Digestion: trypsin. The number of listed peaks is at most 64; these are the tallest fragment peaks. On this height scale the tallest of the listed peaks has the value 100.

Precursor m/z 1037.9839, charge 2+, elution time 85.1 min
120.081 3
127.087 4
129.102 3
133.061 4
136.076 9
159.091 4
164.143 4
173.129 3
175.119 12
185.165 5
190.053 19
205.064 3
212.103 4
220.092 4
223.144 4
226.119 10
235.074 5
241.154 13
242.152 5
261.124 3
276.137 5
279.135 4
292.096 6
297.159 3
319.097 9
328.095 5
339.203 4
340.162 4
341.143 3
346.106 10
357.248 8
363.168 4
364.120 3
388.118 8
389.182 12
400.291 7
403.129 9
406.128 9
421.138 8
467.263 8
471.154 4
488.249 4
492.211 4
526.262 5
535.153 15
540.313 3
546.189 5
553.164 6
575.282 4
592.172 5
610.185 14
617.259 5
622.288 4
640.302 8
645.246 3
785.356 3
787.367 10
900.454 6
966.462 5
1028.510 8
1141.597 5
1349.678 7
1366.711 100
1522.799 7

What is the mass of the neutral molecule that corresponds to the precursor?
In daltons, 2073.953, from (m/z − 1.00728) × 2.

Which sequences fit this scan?
[Acetyl]-M[Oxidation]ESM[Oxidation]GVPQLQLFNSYTR
Certainty: 99%

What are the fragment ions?
y1+	175.119
y4+	526.262
y5+	640.302
y6+	787.367
y7+	900.454
y8+	1028.510
y9+	1141.597
y11+	1366.711
y13+	1522.799
b1+	190.053
b2+	319.097
b3+	406.128
b4+	553.164
b5+	610.185
y5-H2O+	622.288
y11-NH3+	1349.678
b3-H2O+	388.118
b4-H2O+	535.153
b5-CH4SO+	546.189
b5-H2O+	592.172
M[Oxidation]G internal	205.064
PQ internal	226.119
SM[Oxidation] internal	235.074
SM[Oxidation]G internal	292.096
PQL internal	339.203
ESM[Oxidation]-H2O internal	346.106
ESM[Oxidation] internal	364.120
ESM[Oxidation]G internal	421.138
PQLQ internal	467.263
Imm-F	120.081
Imm-Y	136.076

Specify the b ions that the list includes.
b1, b2, b3, b4 and b5.